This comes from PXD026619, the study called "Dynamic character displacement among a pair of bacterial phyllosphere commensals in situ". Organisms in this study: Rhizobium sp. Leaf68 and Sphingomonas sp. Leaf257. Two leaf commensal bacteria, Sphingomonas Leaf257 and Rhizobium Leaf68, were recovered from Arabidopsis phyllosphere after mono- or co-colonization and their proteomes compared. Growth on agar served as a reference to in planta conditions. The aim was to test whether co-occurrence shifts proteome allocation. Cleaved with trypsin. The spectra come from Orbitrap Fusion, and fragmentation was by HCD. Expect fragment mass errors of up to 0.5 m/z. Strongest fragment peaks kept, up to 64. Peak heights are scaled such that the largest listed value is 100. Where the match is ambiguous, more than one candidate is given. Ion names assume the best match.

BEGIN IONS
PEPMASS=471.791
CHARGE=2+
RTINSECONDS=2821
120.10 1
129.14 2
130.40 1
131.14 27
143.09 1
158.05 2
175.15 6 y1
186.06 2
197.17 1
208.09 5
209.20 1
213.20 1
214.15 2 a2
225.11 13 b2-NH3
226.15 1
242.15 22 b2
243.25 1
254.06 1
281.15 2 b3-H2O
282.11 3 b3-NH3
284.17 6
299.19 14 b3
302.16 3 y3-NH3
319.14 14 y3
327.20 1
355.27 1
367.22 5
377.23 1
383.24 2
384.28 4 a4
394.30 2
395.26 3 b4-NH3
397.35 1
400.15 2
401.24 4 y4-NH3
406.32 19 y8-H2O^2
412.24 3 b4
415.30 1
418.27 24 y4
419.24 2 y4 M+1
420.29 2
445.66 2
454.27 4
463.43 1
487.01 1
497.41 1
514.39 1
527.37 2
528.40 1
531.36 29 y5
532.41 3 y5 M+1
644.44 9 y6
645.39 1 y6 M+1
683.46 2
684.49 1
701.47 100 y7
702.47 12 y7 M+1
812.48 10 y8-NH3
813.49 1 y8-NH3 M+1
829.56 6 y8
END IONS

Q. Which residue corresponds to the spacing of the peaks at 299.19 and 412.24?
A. The observed gap, 113.05, agrees with the residue mass of leucine or isoleucine (L/I), 113.08.

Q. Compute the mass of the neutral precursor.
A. The value is 941.567 Da, the product of (m/z − 1.00728) and 2.

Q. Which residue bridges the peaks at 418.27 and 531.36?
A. A gap of 113.09 fits leucine or isoleucine (L/I), residue mass 113.08.

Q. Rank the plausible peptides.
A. LQGLIVGSR
Match probability: 99%

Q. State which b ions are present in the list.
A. b2, b3 and b4.

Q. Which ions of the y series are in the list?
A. y1, y3, y4, y5, y6, y7 and y8.